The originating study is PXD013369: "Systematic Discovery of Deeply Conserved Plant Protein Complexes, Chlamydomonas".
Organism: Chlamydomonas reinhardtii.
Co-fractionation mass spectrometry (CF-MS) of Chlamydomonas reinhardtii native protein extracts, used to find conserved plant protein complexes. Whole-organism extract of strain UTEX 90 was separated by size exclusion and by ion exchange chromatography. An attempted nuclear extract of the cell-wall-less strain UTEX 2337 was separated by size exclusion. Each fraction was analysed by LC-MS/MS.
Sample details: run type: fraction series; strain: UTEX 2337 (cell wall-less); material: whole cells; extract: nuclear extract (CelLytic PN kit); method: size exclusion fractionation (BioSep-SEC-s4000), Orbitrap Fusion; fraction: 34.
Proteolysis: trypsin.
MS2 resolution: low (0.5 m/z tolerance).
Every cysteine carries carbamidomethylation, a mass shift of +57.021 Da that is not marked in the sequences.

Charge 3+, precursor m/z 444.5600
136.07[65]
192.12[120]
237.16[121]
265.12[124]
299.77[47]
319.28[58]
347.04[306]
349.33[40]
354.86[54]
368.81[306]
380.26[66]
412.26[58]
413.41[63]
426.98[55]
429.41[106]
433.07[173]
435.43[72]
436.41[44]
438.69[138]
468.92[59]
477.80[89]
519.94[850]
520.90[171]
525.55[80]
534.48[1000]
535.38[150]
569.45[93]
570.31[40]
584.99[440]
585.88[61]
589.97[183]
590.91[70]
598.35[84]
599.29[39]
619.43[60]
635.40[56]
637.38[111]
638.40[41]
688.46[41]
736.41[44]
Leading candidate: YTIQEVWGAHK [near certain]
Modifications: none | Calculated monoisotopic mass: 1330.6670 Da | Explained intensity: 39% | Bond coverage: 6 of 10 | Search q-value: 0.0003 | From protein: Sulfotransferase (CHLRE_09g387250v5, A8IZI4) | Protein positions: 43-53 | Stretches of unproven order: Q4-E5, G8-K11
Matched peaks:
136.07[65] = unknown
192.12[120] = unknown
237.16[121] = a2+
265.12[124] = b2+
299.77[47] = y5++
319.28[58] = unknown
347.04[306] = unknown
349.33[40] = y6++
354.86[54] = unknown
368.81[306] = unknown
380.26[66] = unknown
412.26[58] = y4+
413.41[63] = unknown
426.98[55] = unknown
429.41[106] = unknown
433.07[173] = unknown
435.43[72] = unknown
436.41[44] = unknown
438.69[138] = parent-H2O+++
468.92[59] = unknown
477.80[89] = y8++
519.94[850] = unknown
520.90[171] = unknown
525.55[80] = unknown
534.48[1000] = y9++
535.38[150] = unknown
569.45[93] = unknown
570.31[40] = unknown
584.99[440] = y10++
585.88[61] = unknown
589.97[183] = unknown
590.91[70] = unknown
598.35[84] = y5+
599.29[39] = y5+ iso1
619.43[60] = unknown
635.40[56] = b5+
637.38[111] = unknown
638.40[41] = unknown
688.46[41] = unknown
736.41[44] = unknown